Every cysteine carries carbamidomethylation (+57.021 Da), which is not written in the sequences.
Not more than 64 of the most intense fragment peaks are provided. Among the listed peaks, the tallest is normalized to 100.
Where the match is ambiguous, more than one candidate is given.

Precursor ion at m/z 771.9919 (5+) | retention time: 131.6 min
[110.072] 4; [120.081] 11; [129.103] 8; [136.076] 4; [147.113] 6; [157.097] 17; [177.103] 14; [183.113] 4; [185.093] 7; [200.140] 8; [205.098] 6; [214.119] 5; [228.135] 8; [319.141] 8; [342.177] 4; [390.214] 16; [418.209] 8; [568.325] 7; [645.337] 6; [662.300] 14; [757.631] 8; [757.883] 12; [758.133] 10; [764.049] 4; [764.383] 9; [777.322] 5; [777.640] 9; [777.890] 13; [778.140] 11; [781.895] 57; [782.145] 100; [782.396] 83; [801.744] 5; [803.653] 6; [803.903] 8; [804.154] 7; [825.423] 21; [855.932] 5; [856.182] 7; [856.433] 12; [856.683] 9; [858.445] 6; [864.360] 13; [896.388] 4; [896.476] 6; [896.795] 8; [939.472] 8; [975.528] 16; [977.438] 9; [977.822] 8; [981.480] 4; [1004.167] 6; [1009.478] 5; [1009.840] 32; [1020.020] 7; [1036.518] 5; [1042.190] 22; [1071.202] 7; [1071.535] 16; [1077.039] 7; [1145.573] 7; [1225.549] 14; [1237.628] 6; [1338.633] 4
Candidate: GFGGVQVSPPNENVAIHNPFRPWWERYQPVSYK (90%)
Monoisotopic mass: 3854.9070 Da
Share of listed intensity explained: 32%
Bond coverage: 13 of 32
Fragment ions:
mz,ion
1009.840,y24+++
1042.190,y25+++
825.423,y19+++
390.214,a5
1071.535,y26+++ 13C
177.103,a2
120.081,imm F
764.383,y17+++ 13C
319.141,b4
129.103,y1-H2O
418.209,b5
1071.202,y26+++
1020.020,y15++
1077.039,y16++
1145.573,y17++
645.337,b7
147.113,y1
858.445,y20+++
1237.628,y19++
205.098,b2
801.744,y18+++
214.119,int. GGV
764.049,y17+++
136.076,imm Y
342.177,int. GGVQ
110.072,imm H

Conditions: The sample comes from Homo sapiens. Digest: trypsin. Peptides were fragmented with HCD.